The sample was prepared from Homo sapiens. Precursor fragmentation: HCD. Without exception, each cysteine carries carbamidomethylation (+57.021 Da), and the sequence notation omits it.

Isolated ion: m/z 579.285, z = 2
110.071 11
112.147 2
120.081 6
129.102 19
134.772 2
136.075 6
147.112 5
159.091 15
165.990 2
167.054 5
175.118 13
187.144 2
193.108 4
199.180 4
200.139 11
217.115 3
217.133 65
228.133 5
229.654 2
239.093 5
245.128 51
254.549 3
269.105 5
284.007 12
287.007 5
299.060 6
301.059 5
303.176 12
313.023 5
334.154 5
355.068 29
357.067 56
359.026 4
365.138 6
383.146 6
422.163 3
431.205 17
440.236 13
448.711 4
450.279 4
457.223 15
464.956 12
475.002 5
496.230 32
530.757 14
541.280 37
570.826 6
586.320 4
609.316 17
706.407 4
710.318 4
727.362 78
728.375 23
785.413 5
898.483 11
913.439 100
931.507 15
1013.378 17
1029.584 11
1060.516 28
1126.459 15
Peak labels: y1 +R at 175.118, y2 +Q at 303.176, y3 +H at 440.236, y4 +T at 541.280, y5 +W at 727.362, y6 +W at 913.439, y6(2+) at 457.223, y7 +F at 1060.516, y7(2+) at 530.757, b2 +PF at 245.128, b3 +W at 431.205, y6-NH3(2+) at 448.711, a2 at 217.133, internal-FW at 334.154, H immonium at 110.071, F immonium at 120.081, W immonium at 159.091
Top candidate: PFWWTHQR
Estimated confidence: 99%
Modified residues: none
Bonds covered: 7 of 7
Order taken from the database: none